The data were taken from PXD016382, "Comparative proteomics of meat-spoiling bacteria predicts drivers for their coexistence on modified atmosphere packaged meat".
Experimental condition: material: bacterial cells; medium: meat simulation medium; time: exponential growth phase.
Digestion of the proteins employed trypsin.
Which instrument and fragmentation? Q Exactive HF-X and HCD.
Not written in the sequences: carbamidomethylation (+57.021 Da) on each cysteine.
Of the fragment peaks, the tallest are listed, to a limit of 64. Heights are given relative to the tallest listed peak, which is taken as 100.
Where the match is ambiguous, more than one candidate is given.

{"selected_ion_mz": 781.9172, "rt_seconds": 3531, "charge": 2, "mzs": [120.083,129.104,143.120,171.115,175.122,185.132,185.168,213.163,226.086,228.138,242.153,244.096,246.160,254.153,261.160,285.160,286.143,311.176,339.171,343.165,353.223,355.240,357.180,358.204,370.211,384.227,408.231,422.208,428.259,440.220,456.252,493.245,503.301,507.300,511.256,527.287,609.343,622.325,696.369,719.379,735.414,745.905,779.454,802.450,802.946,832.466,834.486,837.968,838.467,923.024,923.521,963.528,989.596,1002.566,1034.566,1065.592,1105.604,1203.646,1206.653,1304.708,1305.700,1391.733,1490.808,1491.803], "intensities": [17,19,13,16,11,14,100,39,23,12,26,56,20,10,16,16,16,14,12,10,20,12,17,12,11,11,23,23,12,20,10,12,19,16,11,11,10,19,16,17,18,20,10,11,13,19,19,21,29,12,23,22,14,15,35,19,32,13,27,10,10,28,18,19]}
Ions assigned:
120.083 → immonium F
129.104 → y1-H2O
226.086 → b2-H2O
244.096 → b2
261.160 → y2
339.171 → b3-H2O
357.180 → b3
408.231 → y3
440.220 → b4-H2O
507.300 → y4
511.256 → b5-H2O
622.325 → y5
735.414 → y6
834.486 → y7
963.528 → y8
1034.566 → y9
1105.604 → y10
1206.653 → y11
Putative peptide: ENLTAAEVIDVFNK
Estimated confidence: very high
Calculated mass: 1561.7988 Da
Error: +13.5 ppm
Matched intensity: 33%
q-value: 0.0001
Source protein: Acetate kinase (ackA, A0A1D2LLN0)
Residues: 256-269
Precursor neutral mass: 1561.820 Da
Residues whose order the peaks leave open: E1-N2, N13-K14
Looks chimeric with: VLNGLGIAIVSTSNGLLTDKEAR [z=3] - y1 175.122, b2 213.163, y2 246.160, b4 384.227, y4 503.301, y6 719.379, y7 832.466, y9 1002.566, y11 1203.646, y12 1304.708, y13 1391.733, y14 1490.808